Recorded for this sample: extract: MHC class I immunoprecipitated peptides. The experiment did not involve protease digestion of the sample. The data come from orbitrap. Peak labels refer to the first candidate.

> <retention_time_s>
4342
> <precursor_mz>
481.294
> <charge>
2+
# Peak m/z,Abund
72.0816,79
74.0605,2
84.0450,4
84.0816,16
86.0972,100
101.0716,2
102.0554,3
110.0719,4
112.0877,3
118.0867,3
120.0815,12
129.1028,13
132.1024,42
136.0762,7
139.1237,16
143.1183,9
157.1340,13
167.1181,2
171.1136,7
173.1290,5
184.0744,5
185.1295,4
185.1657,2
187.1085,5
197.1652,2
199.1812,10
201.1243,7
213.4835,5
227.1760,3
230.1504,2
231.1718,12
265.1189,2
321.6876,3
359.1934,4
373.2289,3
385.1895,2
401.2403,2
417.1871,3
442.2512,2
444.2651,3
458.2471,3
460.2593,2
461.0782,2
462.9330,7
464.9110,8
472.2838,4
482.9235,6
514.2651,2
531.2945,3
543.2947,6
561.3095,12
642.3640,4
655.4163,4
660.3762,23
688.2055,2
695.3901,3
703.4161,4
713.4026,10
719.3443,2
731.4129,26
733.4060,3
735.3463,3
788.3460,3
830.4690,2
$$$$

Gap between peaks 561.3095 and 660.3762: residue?
Delta = 99.0667; match: valine (V) (residue mass 99.0684).

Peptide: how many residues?
9 residues.

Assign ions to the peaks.
132.1024 is y1 +L, 231.1718 is y2 +V, 373.2289 is b3 +KML, 460.2593 is b4 +S, 561.3095 is b5 +T, 660.3762 is b6 +V, 731.4129 is b7 +A, 442.2512 is b4-H2O, 543.2947 is b5-H2O, 642.3640 is b6-H2O, 321.6876 is b6-H2O 2+, 713.4026 is b7-H2O, 703.4161 is a7, 472.2838 is p-H2O 2+, 143.1183 is internal-VA-CO, 171.1136 is internal-VA, 173.1290 is internal-LS-CO, 201.1243 is internal-LS, 359.1934 is internal-STVA, 401.2403 is internal-LSTV, 72.0816 is imm. V, 74.0605 is imm. T, 84.0816 is imm. K-NH3, 86.0972 is imm. L/I

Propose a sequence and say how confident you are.
KMLSTVAVL
Match confidence: almost certain